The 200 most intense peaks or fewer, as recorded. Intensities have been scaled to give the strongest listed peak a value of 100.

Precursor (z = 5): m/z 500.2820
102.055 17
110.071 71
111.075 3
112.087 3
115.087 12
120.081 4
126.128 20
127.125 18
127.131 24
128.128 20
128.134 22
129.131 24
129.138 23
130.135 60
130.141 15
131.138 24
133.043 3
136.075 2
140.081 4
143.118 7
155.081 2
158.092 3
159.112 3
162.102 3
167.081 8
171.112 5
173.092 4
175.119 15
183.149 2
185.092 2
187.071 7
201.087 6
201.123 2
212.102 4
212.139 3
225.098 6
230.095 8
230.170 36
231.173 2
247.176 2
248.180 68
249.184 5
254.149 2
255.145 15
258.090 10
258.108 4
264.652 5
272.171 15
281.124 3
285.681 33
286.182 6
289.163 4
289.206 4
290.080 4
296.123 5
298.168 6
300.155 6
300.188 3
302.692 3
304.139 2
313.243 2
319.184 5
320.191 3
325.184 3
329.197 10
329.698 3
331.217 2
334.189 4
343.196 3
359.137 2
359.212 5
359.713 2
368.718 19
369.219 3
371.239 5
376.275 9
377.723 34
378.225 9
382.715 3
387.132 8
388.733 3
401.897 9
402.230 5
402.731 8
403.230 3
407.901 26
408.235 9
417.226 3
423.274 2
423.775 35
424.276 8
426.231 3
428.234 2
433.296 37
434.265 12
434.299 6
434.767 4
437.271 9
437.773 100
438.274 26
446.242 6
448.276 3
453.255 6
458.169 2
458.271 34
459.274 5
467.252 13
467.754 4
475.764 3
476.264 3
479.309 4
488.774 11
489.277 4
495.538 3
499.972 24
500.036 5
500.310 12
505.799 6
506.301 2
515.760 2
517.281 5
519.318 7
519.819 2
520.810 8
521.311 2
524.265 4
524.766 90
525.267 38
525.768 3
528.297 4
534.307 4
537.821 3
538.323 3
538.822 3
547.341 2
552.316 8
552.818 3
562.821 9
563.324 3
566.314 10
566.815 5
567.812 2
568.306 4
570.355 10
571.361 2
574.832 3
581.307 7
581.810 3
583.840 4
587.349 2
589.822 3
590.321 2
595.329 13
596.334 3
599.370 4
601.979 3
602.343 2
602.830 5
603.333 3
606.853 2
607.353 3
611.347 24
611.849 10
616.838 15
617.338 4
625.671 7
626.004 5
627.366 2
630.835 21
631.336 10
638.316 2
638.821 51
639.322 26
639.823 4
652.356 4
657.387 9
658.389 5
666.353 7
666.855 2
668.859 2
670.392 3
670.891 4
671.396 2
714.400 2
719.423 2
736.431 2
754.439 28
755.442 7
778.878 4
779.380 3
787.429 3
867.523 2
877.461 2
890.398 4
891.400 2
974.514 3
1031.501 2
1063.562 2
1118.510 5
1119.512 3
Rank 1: (+229.16)-ESAK(+229.16)PC(+57.02)EAEGILPSHGK(+229.16) - 90%
Modified residues: a TMT 6/10/11-plex tag on the N-terminus, a TMT 6/10/11-plex tag on K4, carbamidomethylation on C6 and a TMT 6/10/11-plex tag on K17; Chemical formula: C100[13C]12H184N25[15N]3O33S; Calculated mass: 2496.3615 Da; Mass error: +4.8 ppm; Matched intensity: 46%; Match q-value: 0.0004; Species: Mus musculus; Neutral mass: 2496.374 Da; Order taken from the database: P5-C6, G10-I11
What each peak is:
m/z 102.055: E immonium
m/z 110.071: H immonium
m/z 111.075: H immonium iso1
m/z 126.128: reporter ion
m/z 127.125: reporter ion
m/z 127.131: reporter ion
m/z 128.128: reporter ion
m/z 128.134: reporter ion
m/z 129.131: reporter ion
m/z 129.138: reporter ion
m/z 130.135: reporter ion
m/z 130.141: reporter ion
m/z 131.138: reporter ion
m/z 133.043: C(cam) immonium
m/z 230.170: whole tag
m/z 231.173: whole tag iso1
m/z 258.108: internal-AEG
m/z 285.681: y3²⁺
m/z 286.182: y3²⁺ iso1
m/z 300.155: internal-EGI
m/z 320.191: y4-H2O²⁺
m/z 329.197: y4²⁺
m/z 329.698: y4²⁺ iso1
m/z 331.217: a1
m/z 359.212: b1
m/z 368.718: y5-H2O²⁺
m/z 369.219: y5-H2O²⁺ iso1
m/z 376.275: y1
m/z 377.723: y5²⁺
m/z 378.225: y5²⁺ iso1
m/z 387.132: internal-PC(+57.02)E
m/z 428.234: b2-H2O
m/z 433.296: y2
m/z 434.265: y6²⁺
m/z 434.299: y2 iso1
m/z 434.767: y6²⁺ iso1
m/z 437.773: b4²⁺
m/z 438.274: b4²⁺ iso1
m/z 446.242: b2
m/z 458.169: internal-PC(+57.02)EA
m/z 517.281: b3
m/z 519.318: y8²⁺
m/z 519.819: y8²⁺ iso1
m/z 566.314: b6²⁺
m/z 566.815: b6²⁺ iso1
m/z 570.355: y3
m/z 571.361: y3 iso1
m/z 574.832: y9-H2O²⁺
m/z 583.840: y9²⁺
m/z 630.835: b7²⁺
m/z 631.336: b7²⁺ iso1
m/z 657.387: y4
m/z 658.389: y4 iso1
m/z 666.353: b8²⁺
m/z 666.855: b8²⁺ iso1
m/z 736.431: y5-H2O
m/z 754.439: y5
m/z 755.442: y5 iso1
m/z 867.523: y6

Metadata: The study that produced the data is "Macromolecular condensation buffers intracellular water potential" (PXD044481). Origin (species): Mus musculus. The protease used was trypsin. Recorded with HCD fragmentation (instrument: Q Exactive).